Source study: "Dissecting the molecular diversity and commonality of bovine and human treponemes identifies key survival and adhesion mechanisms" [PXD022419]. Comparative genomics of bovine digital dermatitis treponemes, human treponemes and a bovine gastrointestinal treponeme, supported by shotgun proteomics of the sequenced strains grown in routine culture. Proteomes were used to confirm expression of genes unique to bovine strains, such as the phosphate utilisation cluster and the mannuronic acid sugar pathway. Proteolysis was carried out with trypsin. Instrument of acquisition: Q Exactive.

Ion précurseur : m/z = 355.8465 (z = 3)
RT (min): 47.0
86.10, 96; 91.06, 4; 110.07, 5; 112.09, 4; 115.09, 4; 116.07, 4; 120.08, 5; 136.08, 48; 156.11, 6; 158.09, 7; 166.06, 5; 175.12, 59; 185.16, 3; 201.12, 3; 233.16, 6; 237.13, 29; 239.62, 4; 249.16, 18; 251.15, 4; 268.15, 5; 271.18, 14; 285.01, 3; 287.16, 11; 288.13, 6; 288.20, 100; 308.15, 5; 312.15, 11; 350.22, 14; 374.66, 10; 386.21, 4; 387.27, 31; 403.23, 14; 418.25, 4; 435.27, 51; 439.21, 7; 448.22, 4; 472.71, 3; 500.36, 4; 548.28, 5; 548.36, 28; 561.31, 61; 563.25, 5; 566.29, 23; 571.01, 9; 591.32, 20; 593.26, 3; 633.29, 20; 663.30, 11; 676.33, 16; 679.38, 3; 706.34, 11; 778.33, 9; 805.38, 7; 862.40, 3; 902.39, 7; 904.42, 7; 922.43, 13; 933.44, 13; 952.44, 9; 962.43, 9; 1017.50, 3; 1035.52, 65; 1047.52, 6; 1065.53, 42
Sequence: LSPLVDDIR, carrying a calcium ion in place of two protons (+37.947 Da) at an undetermined site (90%)
Source protein: glycerophosphodiester phosphodiesterase (glpQ, A0AAE6IW36)
Protein positions: 292-300
Peak assignments:
175.12	y1
288.20	y2
403.23	y3
952.44	y8
201.12	b2
663.30	b6
778.33	b7
158.09	y1-NH3
271.18	y2-NH3
386.21	y3-NH3
1065.53	precursor
86.10	imm L/I
112.09	imm R-NH3